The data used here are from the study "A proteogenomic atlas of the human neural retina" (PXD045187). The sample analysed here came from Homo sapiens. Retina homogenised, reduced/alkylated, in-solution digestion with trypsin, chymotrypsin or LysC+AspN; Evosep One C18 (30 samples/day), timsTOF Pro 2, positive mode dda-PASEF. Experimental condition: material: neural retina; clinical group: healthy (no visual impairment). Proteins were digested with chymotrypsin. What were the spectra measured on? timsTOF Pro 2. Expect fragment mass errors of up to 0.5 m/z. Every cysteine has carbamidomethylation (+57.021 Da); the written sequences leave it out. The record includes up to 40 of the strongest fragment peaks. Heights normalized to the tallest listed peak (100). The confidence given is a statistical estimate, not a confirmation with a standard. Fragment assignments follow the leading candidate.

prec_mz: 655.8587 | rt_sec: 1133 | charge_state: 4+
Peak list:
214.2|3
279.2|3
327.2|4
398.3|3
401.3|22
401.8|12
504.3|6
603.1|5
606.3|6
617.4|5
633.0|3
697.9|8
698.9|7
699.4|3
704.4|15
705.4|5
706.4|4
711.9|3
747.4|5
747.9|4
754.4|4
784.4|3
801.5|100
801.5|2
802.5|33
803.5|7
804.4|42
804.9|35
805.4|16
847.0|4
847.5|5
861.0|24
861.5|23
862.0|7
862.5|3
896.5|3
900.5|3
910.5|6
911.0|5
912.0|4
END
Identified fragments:
* 504.3 = y4
* 617.4 = y5
* 704.4 = y6
* 801.5 = y7
* 401.3 = y7^2+
* 900.5 = y8
* 214.2 = b2
* 327.2 = b3
* 398.3 = b4
* 747.4 = b15^2+
* 804.4 = b16^2+
* 861.0 = b17^2+
* 910.5 = b18^2+
* 784.4 = y7-NH3
* 606.3 = b6-NH3
* 705.4 = y6 13C
Top hit: NVLAPKGASGTREDPNLVPSISNKR
Probability correct: 0.90
Modifications: none
Monoisotopic mass: 2619.4093 Da
Mass error: -1.4 ppm
Backbone bonds with an ion: 10 of 24
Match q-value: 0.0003
Protein match: Cytochrome c oxidase subunit 5B, mitochondrial (COX5B, P10606)
Position in protein: 63-87
Measured neutral mass: 2619.406 Da
Termini: one end was not made by the enzyme